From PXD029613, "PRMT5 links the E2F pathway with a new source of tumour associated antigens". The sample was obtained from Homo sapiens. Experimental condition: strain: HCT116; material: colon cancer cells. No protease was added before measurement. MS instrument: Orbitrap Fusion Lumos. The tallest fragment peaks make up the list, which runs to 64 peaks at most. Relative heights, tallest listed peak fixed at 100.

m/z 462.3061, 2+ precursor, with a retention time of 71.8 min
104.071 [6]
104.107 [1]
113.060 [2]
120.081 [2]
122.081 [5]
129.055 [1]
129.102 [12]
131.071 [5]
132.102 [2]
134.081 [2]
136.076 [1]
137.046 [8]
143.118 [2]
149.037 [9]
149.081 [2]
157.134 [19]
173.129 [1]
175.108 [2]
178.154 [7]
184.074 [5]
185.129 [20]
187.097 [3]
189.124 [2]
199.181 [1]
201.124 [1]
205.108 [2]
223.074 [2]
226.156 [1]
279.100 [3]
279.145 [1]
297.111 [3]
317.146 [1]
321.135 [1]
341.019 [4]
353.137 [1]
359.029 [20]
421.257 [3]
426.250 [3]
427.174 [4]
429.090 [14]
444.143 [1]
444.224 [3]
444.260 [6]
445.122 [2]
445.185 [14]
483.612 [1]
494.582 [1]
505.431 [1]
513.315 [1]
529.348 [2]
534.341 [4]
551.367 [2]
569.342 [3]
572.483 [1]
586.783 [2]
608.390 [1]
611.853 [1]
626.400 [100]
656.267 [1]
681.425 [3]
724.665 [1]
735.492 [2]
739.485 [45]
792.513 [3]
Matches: {"ALLPRLAGL": "99%"}
Modified residues: none; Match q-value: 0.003; Organism: Homo sapiens; Observed mass: 922.598 Da; Order not shown by the fragments: A1-L2, L6-A7
Fragment annotation: y1+ = 132.10; a2+ = 157.13; b2+ = 185.13; y2+ = 189.12; y5+ = 529.35; b5-NH3+ = 534.34; b5+ = 551.37; y6+ = 626.40; b7+ = 735.49; y7+ = 739.49; b8+ = 792.51